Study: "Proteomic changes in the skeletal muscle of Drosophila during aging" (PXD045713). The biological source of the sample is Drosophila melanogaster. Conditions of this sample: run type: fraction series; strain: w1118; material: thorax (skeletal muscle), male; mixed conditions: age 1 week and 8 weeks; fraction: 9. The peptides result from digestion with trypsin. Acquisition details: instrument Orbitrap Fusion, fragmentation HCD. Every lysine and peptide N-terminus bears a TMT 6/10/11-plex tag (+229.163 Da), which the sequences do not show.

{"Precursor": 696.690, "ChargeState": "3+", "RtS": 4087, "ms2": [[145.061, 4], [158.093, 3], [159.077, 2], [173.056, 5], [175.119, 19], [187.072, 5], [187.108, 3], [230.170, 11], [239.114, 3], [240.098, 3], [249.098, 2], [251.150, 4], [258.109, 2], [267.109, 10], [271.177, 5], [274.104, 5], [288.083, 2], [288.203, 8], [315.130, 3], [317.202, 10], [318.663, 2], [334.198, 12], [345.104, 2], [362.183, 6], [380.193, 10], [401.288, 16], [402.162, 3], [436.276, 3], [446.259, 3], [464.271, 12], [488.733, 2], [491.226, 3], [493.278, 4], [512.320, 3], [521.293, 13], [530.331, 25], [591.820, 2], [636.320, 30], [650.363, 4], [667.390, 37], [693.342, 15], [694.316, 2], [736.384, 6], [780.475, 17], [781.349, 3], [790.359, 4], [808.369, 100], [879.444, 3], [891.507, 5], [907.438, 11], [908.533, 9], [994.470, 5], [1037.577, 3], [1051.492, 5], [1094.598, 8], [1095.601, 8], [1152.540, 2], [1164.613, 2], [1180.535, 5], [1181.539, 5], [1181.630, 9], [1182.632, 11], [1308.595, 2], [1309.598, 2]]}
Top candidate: SFGDGDVSGEQLHEILR (99%)
Monoisotopic mass: 2087.0486 Da; Explained intensity: 96%; Cleavages seen: 16 of 16; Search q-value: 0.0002; Taxon: Drosophila melanogaster; Neutral mass: 2087.048 Da; Order not fixed by the main ion series: none
Ion assignments: internal SG (145.061), y1-17 (158.093), internal GE-28 (159.077), internal GD (173.056), y1 (175.119), internal GE (187.072), internal VS (187.108), cleaved tag (230.170), internal HE-28 (239.114), internal EQ-18 (240.098), internal HE-18 (249.098), internal LH (251.150), internal EQ (258.109), internal HE (267.109), y2-17 (271.177), internal SGE (274.104), internal DGD (288.083), y2 (288.203), internal GEQ (315.130), b1 (317.202), y5^2 (334.198), internal GDGD (345.104), internal LHE-18 (362.183), internal LHE (380.193), y3 (401.288), internal SGEQ (402.162), a2 (436.276), b2-18 (446.259), b2 (464.271), internal LHEI (493.278), y4-18 (512.320), b3 (521.293), y4 (530.331), b4 (636.320), y5-17 (650.363), y5 (667.390), b5 (693.342), y6 (780.475), b6-18 (790.359), b6 (808.369), a7 (879.444), y7-17 (891.507), b7 (907.438), y7 (908.533), b8 (994.470), y8 (1037.577), b9 (1051.492), y9 (1094.598), y9 isotope (1095.601), a10 (1152.540), y10-17 (1164.613), b10 (1180.535), b10 isotope (1181.539), y10 (1181.630), y10 isotope (1182.632), b11 (1308.595), b11 isotope (1309.598)